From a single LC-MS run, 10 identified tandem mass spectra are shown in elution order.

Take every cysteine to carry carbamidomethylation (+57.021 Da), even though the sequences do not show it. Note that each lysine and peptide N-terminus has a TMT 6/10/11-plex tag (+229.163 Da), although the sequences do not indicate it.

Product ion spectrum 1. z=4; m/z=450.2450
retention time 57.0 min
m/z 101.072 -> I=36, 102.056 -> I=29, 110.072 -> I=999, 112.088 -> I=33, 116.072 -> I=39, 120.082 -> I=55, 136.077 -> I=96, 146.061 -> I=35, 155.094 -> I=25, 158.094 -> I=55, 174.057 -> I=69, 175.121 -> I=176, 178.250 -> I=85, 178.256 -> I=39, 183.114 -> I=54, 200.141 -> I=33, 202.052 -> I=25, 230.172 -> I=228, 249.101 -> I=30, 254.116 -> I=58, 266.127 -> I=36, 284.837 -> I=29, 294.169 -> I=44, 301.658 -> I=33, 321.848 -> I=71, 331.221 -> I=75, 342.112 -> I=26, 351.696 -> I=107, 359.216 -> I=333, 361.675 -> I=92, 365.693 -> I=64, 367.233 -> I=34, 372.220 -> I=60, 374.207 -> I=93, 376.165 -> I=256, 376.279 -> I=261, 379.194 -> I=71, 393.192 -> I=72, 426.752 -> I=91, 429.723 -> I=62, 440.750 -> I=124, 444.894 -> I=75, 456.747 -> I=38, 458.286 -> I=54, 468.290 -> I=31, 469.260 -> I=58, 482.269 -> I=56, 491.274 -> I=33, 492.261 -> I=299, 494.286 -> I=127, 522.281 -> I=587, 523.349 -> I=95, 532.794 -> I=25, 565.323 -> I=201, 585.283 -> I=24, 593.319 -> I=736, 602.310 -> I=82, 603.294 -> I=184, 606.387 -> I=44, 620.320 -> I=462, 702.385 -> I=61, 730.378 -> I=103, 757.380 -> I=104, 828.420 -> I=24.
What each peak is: {"376.279": "y1+ +K", "523.349": "y2+ +F", "372.220": "b4++", "440.750": "b5++ +H", "294.169": "b5+++", "491.274": "b6++ +T", "606.387": "y3-CH4SO+", "482.269": "b6-H2O++", "102.056": "imm. E", "110.072": "imm. H", "112.088": "imm. R-NH3", "120.082": "imm. F", "230.172": "tag ion"}
Best match: DRLEHTM(+15.99)M(+15.99)FK, 98%
Share of listed intensity explained: 27%
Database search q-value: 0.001
Protein match: UPF0297 protein Dhaf_3564 (Dhaf_3564, B8FQC1)
Neutral mass: 1796.951 Da

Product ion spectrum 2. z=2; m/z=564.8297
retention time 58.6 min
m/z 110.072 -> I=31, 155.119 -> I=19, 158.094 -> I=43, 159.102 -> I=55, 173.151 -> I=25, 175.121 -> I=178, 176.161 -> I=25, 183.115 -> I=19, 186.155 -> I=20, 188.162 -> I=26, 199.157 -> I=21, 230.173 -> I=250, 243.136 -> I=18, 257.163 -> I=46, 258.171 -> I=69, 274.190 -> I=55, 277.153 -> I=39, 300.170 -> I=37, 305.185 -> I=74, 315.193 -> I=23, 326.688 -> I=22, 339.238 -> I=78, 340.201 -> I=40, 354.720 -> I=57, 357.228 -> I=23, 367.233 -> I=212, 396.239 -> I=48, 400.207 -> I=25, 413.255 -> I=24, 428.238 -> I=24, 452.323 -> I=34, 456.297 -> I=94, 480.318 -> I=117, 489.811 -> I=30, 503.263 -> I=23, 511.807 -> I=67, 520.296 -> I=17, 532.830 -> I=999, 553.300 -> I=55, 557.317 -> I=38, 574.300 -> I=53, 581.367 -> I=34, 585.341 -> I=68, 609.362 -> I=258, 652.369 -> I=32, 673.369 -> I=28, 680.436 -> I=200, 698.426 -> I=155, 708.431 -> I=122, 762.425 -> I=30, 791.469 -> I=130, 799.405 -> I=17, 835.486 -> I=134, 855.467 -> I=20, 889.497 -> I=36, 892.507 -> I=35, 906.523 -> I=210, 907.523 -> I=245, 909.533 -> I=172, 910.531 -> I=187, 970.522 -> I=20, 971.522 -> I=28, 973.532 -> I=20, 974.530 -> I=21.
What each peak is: {"175.121": "y1+ +R", "274.190": "y2+ +V", "520.296": "y4+ +VM(+15.99)", "762.425": "y6+ +IE", "367.233": "b1+ +H", "480.318": "b2+ +I", "609.362": "b3+ +E", "708.431": "b4+ +V", "354.720": "b4++", "855.467": "b5+ +M(+15.99)", "428.238": "b5++", "158.094": "y1-NH3+", "257.163": "y2-NH3+", "357.228": "y3-CH4SO+", "456.297": "y4-CH4SO+", "585.341": "y5-CH4SO+", "698.426": "y6-CH4SO+", "791.469": "b5-CH4SO+", "339.238": "a1+", "452.323": "a2+", "581.367": "a3+", "680.436": "a4+", "532.830": "precursor-CH4SO++", "110.072": "imm. H", "230.173": "tag ion"}
Best match: HIEVM(+15.99)VR, 99%
Share of listed intensity explained: 61%
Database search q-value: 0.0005
Protein match: DNA-directed RNA polymerase subunit beta' (rpoC, Q250N9)
Neutral mass: 1127.645 Da

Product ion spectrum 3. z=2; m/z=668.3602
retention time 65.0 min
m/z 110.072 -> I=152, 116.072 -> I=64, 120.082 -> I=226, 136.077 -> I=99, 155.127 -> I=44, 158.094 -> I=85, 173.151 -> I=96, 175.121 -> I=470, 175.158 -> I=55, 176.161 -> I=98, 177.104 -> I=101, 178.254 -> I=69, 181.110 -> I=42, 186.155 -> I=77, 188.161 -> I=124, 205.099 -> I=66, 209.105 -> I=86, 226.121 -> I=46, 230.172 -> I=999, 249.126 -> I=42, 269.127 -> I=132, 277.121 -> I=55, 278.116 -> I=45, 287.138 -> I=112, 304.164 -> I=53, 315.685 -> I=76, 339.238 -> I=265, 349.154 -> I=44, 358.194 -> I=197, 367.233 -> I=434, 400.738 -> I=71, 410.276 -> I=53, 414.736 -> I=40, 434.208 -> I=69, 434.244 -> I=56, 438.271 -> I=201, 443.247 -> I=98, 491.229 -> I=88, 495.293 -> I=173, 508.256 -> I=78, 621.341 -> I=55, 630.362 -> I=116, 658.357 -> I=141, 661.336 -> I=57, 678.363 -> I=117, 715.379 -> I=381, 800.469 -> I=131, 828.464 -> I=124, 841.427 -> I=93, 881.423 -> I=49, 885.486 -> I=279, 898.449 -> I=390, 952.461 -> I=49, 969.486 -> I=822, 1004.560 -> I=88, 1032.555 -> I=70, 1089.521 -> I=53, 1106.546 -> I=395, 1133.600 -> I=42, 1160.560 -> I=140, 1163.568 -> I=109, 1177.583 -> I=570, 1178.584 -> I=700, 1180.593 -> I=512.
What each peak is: {"175.121": "y1+ +R", "304.164": "y2+ +E", "508.256": "y4+ +GF", "621.341": "y5+ +L", "678.363": "y6+ +G", "841.427": "y7+ +Y", "898.449": "y8+ +G", "969.486": "y9+ +A", "367.233": "b1+ +H", "438.271": "b2+ +A", "495.293": "b3+ +G", "658.357": "b4+ +Y", "715.379": "b5+ +G", "358.194": "b5++", "828.464": "b6+ +L", "414.736": "b6++", "885.486": "b7+ +G", "443.247": "b7++", "1032.555": "b8+ +F", "158.094": "y1-NH3+", "287.138": "y2-NH3+", "434.208": "y3-NH3+", "491.229": "y4-NH3+", "661.336": "y6-NH3+", "881.423": "y8-NH3+", "952.461": "y9-NH3+", "434.244": "b7-H2O++", "339.238": "a1+", "410.276": "a2+", "630.362": "a4+", "800.469": "a6+", "1004.560": "a8+", "177.104": "int GF-CO", "205.099": "int GF", "249.126": "int FE-CO", "277.121": "int FE", "278.116": "int GYG", "349.154": "int AGYG", "110.072": "imm. H", "120.082": "imm. F", "136.077": "imm. Y", "230.172": "tag ion"}
Best match: HAGYGLGFER, 99%
Share of listed intensity explained: 67%
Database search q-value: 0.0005
Protein match: Asparagine--tRNA ligase (asnS, Q24MK1)
Neutral mass: 1334.706 Da

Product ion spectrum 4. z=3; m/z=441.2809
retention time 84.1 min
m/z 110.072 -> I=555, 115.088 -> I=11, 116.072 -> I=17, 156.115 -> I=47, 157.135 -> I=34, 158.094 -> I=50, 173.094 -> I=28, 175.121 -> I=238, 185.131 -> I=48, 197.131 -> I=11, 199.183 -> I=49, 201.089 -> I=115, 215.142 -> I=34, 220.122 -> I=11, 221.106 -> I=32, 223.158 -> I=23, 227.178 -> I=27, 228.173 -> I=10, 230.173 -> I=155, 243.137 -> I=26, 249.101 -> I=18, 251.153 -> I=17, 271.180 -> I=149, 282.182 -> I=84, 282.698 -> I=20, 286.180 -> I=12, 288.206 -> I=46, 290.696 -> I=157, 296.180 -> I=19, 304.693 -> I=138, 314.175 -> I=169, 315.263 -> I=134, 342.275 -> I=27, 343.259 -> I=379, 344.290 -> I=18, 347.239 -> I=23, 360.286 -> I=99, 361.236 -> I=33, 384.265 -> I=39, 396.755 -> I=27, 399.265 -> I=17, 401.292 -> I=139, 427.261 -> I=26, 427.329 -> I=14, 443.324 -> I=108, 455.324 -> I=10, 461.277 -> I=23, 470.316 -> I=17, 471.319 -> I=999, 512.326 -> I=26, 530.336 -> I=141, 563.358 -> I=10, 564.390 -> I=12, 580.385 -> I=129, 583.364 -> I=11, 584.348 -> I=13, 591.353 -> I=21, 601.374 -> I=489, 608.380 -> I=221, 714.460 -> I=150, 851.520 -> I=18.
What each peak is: {"175.121": "y1+ +R", "288.206": "y2+ +I", "401.292": "y3+ +I", "530.336": "y4+ +E", "601.374": "y5+ +A", "714.460": "y6+ +L", "851.520": "y7+ +H", "343.259": "b1+ +I", "471.319": "b2+ +Q", "608.380": "b3+ +H", "304.693": "b3++", "361.236": "b4++ +L", "396.755": "b5++ +A", "461.277": "b6++ +E", "158.094": "y1-NH3+", "271.180": "y2-NH3+", "384.265": "y3-NH3+", "512.326": "y4-H2O+", "583.364": "y5-H2O+", "584.348": "y5-NH3+", "591.353": "b3-NH3+", "296.180": "b3-NH3++", "315.263": "a1+", "443.324": "a2+", "580.385": "a3+", "157.135": "int LA-CO", "173.094": "int AE-CO", "185.131": "int LA", "199.183": "int II-CO", "201.089": "int AE", "215.142": "int EI-CO", "223.158": "int HL-CO", "227.178": "int II", "243.137": "int EI", "251.153": "int HL", "314.175": "int LAE", "427.261": "int LAEI", "110.072": "imm. H", "230.173": "tag ion"}
Best match: IQHLAEIIR, 99%
Share of listed intensity explained: 88%
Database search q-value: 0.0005
Protein match: Beta-lactamase domain protein (Dhaf_2788, B8FX93)
Neutral mass: 1320.821 Da

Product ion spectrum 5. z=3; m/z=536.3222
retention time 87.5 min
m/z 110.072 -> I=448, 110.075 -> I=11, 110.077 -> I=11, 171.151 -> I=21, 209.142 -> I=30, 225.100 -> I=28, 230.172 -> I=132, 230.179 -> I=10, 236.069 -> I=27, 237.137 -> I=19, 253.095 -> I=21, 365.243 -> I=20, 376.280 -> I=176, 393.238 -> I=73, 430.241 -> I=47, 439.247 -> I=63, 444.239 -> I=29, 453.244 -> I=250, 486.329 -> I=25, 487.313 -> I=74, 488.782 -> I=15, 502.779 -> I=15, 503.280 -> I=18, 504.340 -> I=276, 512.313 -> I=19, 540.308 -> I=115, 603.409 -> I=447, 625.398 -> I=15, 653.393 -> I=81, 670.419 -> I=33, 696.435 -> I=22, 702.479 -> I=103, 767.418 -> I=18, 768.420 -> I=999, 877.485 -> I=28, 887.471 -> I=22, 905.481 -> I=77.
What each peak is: {"376.280": "y1+ +K", "504.340": "y2+ +Q", "603.409": "y3+ +V", "702.479": "y4+ +V", "393.238": "b1+ +Y", "540.308": "b2+ +F", "653.393": "b3+ +L", "768.420": "b4+ +D", "905.481": "b5+ +H", "453.244": "b5++", "502.779": "b6++ +V", "486.329": "y2-H2O+", "487.313": "y2-NH3+", "887.471": "b5-H2O+", "444.239": "b5-H2O++", "365.243": "a1+", "512.313": "a2+", "625.398": "a3+", "877.485": "a5+", "209.142": "int HV-CO", "225.100": "int DH-CO", "237.137": "int HV", "253.095": "int DH", "110.072": "imm. H", "230.172": "tag ion", "503.280": "b6++ iso1"}
Best match: YFLDHVVQK, 99%
Share of listed intensity explained: 93%
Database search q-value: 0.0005
Protein match: ABC transporter related (Dhaf_2470, B8FU84)
Neutral mass: 1605.945 Da

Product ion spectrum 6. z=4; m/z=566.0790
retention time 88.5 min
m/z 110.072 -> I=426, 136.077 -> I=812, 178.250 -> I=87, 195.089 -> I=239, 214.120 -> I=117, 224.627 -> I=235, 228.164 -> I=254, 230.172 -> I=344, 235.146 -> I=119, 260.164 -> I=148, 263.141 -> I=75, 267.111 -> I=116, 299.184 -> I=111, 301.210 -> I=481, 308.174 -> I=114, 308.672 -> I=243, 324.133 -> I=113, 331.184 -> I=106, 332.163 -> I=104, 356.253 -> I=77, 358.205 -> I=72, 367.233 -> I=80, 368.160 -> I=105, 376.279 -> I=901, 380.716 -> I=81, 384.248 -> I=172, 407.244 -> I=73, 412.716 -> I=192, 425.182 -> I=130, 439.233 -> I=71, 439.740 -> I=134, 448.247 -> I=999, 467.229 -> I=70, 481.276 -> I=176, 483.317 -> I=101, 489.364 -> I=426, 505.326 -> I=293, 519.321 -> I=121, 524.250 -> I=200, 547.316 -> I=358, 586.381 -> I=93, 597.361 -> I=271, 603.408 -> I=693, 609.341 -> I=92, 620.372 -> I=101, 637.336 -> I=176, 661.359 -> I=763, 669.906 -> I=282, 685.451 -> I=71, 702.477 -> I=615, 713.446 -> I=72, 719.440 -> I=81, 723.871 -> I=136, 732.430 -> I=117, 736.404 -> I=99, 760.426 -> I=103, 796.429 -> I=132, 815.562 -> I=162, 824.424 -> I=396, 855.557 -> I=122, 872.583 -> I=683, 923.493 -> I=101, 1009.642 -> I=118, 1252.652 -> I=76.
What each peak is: {"376.279": "y1+ +K", "489.364": "y2+ +L", "603.408": "y3+ +N", "702.477": "y4+ +V", "815.562": "y5+ +I", "872.583": "y6+ +G", "1009.642": "y7+ +H", "505.326": "y7++", "620.372": "y9++ +TE", "669.906": "y10++ +V", "719.440": "y11++ +V", "301.210": "b1+ +A", "448.247": "b2+ +M(+15.99)", "547.316": "b3+ +V", "661.359": "b4+ +N", "824.424": "b5+ +Y", "923.493": "b6+ +V", "1252.652": "b9+ +VTE", "723.871": "b11++ +HG", "586.381": "y3-NH3+", "685.451": "y4-NH3+", "855.557": "y6-NH3+", "384.248": "b2-CH4SO+", "483.317": "b3-CH4SO+", "597.361": "b4-CH4SO+", "760.426": "b5-CH4SO+", "519.321": "a3+", "796.429": "a5+", "195.089": "int HG", "214.120": "int VN", "235.146": "int YV-CO", "263.141": "int YV", "267.111": "int EH", "308.174": "int HGI", "324.133": "int EHG", "368.160": "int TEH", "407.244": "int HGIV", "425.182": "int TEHG", "467.229": "int VTEH", "110.072": "imm. H", "136.077": "imm. Y", "230.172": "tag ion"}
Best match: AM(+15.99)VNYVVTEHGIVNLK, 99%
Share of listed intensity explained: 80%
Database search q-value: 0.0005
Protein match: Probable butyrate:acetyl-CoA coenzyme A-transferase (Dhaf_2858, B8FXG2)
Neutral mass: 2260.287 Da

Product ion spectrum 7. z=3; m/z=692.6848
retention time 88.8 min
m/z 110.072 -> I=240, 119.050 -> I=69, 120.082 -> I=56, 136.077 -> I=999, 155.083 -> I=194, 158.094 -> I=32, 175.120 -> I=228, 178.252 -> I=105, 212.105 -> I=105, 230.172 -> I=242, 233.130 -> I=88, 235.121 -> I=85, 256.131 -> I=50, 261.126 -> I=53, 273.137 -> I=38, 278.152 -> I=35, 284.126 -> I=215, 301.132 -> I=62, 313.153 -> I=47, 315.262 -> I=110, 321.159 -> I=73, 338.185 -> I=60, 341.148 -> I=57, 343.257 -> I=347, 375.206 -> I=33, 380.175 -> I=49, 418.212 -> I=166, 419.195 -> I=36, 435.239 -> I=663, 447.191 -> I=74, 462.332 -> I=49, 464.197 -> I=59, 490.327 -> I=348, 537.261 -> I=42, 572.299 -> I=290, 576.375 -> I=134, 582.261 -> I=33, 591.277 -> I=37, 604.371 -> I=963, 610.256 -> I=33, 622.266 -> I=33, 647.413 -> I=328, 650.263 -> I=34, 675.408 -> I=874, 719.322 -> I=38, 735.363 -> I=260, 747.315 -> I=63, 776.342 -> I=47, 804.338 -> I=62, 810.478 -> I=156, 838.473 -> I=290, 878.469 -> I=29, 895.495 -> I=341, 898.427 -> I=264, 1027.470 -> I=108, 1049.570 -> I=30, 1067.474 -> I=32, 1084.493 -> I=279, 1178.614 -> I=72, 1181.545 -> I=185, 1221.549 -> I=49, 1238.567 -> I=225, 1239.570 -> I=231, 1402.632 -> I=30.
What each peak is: {"175.120": "y1+ +R", "338.185": "y2+ +Y", "435.239": "y3+ +P", "572.299": "y4+ +H", "735.363": "y5+ +Y", "898.427": "y6+ +Y", "1027.470": "y7+ +E", "1084.493": "y8+ +G", "1181.545": "y9+ +P", "591.277": "y9++", "1238.567": "y10+ +G", "343.257": "b1+ +L", "490.327": "b2+ +F", "604.371": "b3+ +N", "675.408": "b4+ +A", "838.473": "b5+ +Y", "895.495": "b6+ +G", "1049.570": "b8+ +PG", "1178.614": "b9+ +E", "158.094": "y1-NH3+", "321.159": "y2-NH3+", "418.212": "y3-NH3+", "1067.474": "y8-NH3+", "1221.549": "y10-NH3+", "878.469": "b6-NH3+", "315.262": "a1+", "462.332": "a2+", "576.375": "a3+", "647.413": "a4+", "810.478": "a5+", "155.083": "int GP", "212.105": "int GPG", "233.130": "int PY-CO", "235.121": "int HP", "261.126": "int PY", "273.137": "int YH-CO", "284.126": "int PGE", "301.132": "int YH", "341.148": "int GPGE", "447.191": "int PGEY", "464.197": "int YYH", "610.256": "int PGEYY", "747.315": "int PGEYYH", "110.072": "imm. H", "120.082": "imm. F", "136.077": "imm. Y", "230.172": "tag ion", "1239.570": "y10+ iso1"}
Best match: LFNAYGPGEYYHPYR, 99%
Share of listed intensity explained: 93%
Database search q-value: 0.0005
Protein match: NAD-dependent epimerase/dehydratase (Dhaf_0893, B8FY69)
Neutral mass: 2075.033 Da

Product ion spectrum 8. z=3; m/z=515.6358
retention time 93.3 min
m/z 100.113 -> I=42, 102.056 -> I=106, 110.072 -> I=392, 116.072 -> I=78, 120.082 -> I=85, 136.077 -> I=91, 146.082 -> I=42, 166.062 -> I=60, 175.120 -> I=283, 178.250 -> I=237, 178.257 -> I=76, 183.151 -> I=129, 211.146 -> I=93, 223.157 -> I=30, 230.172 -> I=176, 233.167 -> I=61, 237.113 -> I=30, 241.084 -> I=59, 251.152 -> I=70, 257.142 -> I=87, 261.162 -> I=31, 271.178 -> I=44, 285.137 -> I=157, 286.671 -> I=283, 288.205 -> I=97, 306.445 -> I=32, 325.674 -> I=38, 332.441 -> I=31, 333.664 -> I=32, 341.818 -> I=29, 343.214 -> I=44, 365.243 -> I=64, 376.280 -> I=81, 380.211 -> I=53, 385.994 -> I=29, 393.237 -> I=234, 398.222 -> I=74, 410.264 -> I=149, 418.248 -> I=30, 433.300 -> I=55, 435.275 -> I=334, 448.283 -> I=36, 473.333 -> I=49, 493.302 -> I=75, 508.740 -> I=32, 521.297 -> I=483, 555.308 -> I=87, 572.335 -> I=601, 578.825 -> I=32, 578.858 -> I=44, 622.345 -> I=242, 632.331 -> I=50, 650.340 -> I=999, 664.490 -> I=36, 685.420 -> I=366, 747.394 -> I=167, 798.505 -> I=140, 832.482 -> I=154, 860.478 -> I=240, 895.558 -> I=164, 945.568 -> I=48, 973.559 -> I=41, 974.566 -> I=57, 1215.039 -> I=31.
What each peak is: {"175.120": "y1+ +R", "288.205": "y2+ +L", "435.275": "y3+ +F", "572.335": "y4+ +H", "286.671": "y4++", "685.420": "y5+ +I", "343.214": "y5++", "798.505": "y6+ +L", "895.558": "y7+ +P", "448.283": "y7++", "393.237": "b1+ +Y", "521.297": "b2+ +Q", "650.340": "b3+ +E", "747.394": "b4+ +P", "860.478": "b5+ +L", "973.559": "b6+ +I", "271.178": "y2-NH3+", "418.248": "y3-NH3+", "555.308": "y4-NH3+", "632.331": "b3-H2O+", "365.243": "a1+", "493.302": "a2+", "622.345": "a3+", "832.482": "a5+", "945.568": "a6+", "183.151": "int PL-CO", "211.146": "int PL", "223.157": "int IH-CO", "233.167": "int FL-CO", "251.152": "int IH", "257.142": "int HF-CO", "261.162": "int FL", "285.137": "int HF", "398.222": "int IHF", "102.056": "imm. E", "110.072": "imm. H", "120.082": "imm. F", "136.077": "imm. Y", "230.172": "tag ion"}
Best match: YQEPLIHFLR, 99%
Share of listed intensity explained: 83%
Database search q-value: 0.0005
Protein match: RNA polymerase, sigma-24 subunit, ECF subfamily (Dhaf_0756, B8FW34)
Neutral mass: 1543.886 Da

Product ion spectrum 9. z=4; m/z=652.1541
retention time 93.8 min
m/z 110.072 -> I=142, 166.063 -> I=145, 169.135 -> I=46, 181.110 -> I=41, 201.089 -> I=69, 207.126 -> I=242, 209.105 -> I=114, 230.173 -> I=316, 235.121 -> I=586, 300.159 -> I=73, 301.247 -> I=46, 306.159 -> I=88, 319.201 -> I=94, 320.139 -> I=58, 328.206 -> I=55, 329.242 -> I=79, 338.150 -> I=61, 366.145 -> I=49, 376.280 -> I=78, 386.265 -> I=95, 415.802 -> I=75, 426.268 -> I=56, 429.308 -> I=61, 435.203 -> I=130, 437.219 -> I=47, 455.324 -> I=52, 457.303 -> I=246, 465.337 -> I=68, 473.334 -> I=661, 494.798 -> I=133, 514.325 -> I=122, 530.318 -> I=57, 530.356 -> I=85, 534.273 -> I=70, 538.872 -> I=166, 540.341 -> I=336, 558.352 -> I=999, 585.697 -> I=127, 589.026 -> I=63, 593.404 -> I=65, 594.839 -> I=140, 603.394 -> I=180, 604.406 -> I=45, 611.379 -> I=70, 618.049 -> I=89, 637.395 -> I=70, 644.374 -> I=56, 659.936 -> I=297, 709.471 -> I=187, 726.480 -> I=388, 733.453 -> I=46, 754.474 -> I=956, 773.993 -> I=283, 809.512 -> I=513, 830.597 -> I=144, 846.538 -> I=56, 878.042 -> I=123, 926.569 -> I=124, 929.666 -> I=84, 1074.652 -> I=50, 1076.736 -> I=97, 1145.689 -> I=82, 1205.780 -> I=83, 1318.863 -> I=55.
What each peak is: {"376.280": "y1+ +K", "473.334": "y2+ +P", "830.597": "y3+ +K", "415.802": "y3++", "929.666": "y4+ +V", "465.337": "y4++", "1076.736": "y5+ +F", "538.872": "y5++", "1205.780": "y6+ +E", "603.394": "y6++", "1318.863": "y7+ +L", "659.936": "y7++", "709.471": "y8++ +V", "773.993": "y9++ +E", "809.512": "y10++ +A", "878.042": "y11++ +H", "585.697": "y11+++", "926.569": "y12++ +P", "618.049": "y12+++", "329.242": "b1+ +V", "386.265": "b2+ +G", "457.303": "b3+ +A", "558.352": "b4+ +T", "754.474": "b6+ +PV", "494.798": "b8++ +PH", "530.318": "b9++ +A", "594.839": "b10++ +E", "644.374": "b11++ +V", "455.324": "y2-H2O+", "530.356": "y5-NH3++", "540.341": "b4-H2O+", "637.395": "b5-H2O+", "301.247": "a1+", "429.308": "a3+", "726.480": "a6+", "181.110": "int HA-CO", "201.089": "int AE", "207.126": "int PH-CO", "209.105": "int HA", "235.121": "int PH", "300.159": "int AEV", "306.159": "int PHA", "320.139": "int HAE-H2O", "338.150": "int HAE", "435.203": "int PHAE", "437.219": "int HAEV", "534.273": "int PHAEV", "604.406": "int FVK", "733.453": "int EFVK", "110.072": "imm. H", "230.173": "tag ion"}
Best match: VGATPVPHAEVLEFVKPK, 99%
Share of listed intensity explained: 91%
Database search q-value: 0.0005
Protein match: Lipoprotein (Dhaf_1485, B8FP12)
Neutral mass: 2604.587 Da

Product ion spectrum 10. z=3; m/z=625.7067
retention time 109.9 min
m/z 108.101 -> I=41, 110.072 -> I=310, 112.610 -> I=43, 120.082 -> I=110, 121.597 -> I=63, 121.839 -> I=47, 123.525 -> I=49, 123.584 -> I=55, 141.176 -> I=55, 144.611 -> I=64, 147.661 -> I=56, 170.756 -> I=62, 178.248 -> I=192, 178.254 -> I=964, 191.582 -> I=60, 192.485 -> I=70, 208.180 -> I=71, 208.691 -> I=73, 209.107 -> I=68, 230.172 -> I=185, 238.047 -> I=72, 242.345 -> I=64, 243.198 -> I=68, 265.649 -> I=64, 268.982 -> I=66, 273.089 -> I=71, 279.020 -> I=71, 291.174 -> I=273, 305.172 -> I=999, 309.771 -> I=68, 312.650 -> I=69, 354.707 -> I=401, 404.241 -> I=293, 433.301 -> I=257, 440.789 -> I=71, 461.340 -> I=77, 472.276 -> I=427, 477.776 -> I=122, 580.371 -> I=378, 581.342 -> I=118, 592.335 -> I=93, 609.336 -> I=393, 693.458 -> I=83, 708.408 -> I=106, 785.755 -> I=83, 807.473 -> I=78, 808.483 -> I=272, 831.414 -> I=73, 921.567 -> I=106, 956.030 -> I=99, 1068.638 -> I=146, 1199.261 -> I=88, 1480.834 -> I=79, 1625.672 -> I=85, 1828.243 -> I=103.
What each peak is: {"433.301": "y2+ +GK", "580.371": "y3+ +F", "693.458": "y4+ +I", "808.483": "y5+ +D", "921.567": "y6+ +L", "1068.638": "y7+ +F", "472.276": "b3+ +NGA", "609.336": "b4+ +H", "305.172": "b4++", "708.408": "b5+ +V", "354.707": "b5++", "807.473": "b6+ +V", "404.241": "b6++", "477.776": "b7++ +F", "581.342": "a4+", "209.107": "int AH", "110.072": "imm. H", "120.082": "imm. F", "230.172": "tag ion"}
Best match: NGAHVVFLDIFGK, 99%
Share of listed intensity explained: 57%
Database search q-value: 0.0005
Protein match: histidine kinase (Dhaf_1240, B8G182)
Neutral mass: 1874.098 Da

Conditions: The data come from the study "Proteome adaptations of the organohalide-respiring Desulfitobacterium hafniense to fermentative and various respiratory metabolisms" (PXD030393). The analysed material came from Desulfitobacterium hafniense DCB-2. The sample: strain: DCB-2; material: cells; extract: OFF-Gel peptide fraction; fraction: 09. Proteins were proteolysed with trypsin. Instrument: Orbitrap Fusion Lumos, HCD.